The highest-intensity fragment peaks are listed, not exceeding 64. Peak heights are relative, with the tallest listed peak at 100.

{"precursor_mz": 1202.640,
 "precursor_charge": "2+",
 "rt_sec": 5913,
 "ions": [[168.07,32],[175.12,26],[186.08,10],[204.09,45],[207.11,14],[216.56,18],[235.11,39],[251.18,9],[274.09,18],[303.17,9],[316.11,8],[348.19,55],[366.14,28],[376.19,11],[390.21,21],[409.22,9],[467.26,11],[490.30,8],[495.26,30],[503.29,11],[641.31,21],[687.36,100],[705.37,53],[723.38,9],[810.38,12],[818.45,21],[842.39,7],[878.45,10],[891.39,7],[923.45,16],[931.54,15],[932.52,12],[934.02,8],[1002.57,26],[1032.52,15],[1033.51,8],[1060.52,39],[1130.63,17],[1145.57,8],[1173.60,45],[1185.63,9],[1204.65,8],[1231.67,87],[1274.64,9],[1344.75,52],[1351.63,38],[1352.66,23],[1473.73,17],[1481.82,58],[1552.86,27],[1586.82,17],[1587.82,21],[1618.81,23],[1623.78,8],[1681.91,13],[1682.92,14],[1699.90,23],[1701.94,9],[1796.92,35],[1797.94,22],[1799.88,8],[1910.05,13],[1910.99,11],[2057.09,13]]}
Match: AYIFIDEAHITQALIW[Oxidation]LSQR, 90%
Modified residues: oxidation on W16
Molecular formula: C112H170N28O31
Monoisotopic mass: 2403.2587 Da
Matched intensity: 69%
Cleavages seen: 18 of 19
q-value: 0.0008
Protein match: Alpha-2-macroglobulin (A2M, P01023)
Location: 1054-1073
Taxon: Homo sapiens
Fragment ions: 687.36 is y(5)-H2O, 1231.67 is y(10), 1481.82 is y(12), 348.19 is b(3), 705.37 is y(5), 1344.75 is y(11), 1173.60 is b(10), 1060.52 is b(9), 235.11 is b(2), 1796.92 is y(15), 495.26 is b(4), 1552.86 is y(13), 175.12 is y(1), 1002.57 is y(8), 1699.90 is b(15), 390.21 is y(3), 818.45 is y(6), 1587.82 is b(14)+i, 1130.63 is y(9), 1586.82 is b(14), 1473.73 is b(13), 923.45 is b(8), 1032.52 is a(9), 931.54 is y(7), 1682.92 is y(14)+i, 207.11 is a(2), 2057.09 is y(17), 1681.91 is y(14), 503.29 is y(4), 376.19 is FID internal, 467.26 is a(4), 1274.64 is b(11), 303.17 is y(2), 723.38 is b(6), 316.11 is DEA internal

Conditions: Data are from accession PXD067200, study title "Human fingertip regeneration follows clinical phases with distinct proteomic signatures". The sample was obtained from Homo sapiens. The digestion used trypsin. Spectrometer: Q Exactive HF.